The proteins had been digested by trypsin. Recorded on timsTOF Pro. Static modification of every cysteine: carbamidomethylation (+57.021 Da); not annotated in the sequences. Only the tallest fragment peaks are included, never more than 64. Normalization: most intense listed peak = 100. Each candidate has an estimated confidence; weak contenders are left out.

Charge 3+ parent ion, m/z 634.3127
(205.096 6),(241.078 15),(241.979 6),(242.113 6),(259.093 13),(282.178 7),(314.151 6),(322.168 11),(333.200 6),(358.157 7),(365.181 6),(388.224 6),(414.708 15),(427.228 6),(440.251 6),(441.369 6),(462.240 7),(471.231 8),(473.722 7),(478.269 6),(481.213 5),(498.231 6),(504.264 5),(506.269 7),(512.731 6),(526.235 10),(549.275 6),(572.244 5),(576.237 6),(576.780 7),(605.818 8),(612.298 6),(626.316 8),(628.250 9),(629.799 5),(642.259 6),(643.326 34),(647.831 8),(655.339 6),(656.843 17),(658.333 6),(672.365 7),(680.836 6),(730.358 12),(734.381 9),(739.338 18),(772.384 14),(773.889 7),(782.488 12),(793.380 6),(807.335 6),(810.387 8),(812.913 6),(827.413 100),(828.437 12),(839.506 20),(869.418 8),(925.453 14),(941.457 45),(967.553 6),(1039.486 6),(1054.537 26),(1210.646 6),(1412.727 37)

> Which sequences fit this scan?
#1 EEVMTTGVLNPSHYPAR - confident

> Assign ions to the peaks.
y4 (506.269), y5 (643.326), y5^2 (322.168), y6 (730.358), y7 (827.413), y8 (941.457), y8^2 (471.231), y9 (1054.537), y11^2 (605.818), y13 (1412.727), y14^2 (772.384), b2 (259.093), b3 (358.157), y7-NH3 (810.387), y12-NH3^2 (647.831), y15-H2O^2 (812.913), b2-H2O (241.078), b5-H2O (572.244)

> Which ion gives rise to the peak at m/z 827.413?
The m/z 827.413 peak is y7, meaning the last 7 residues (PSHYPAR), charge 1+.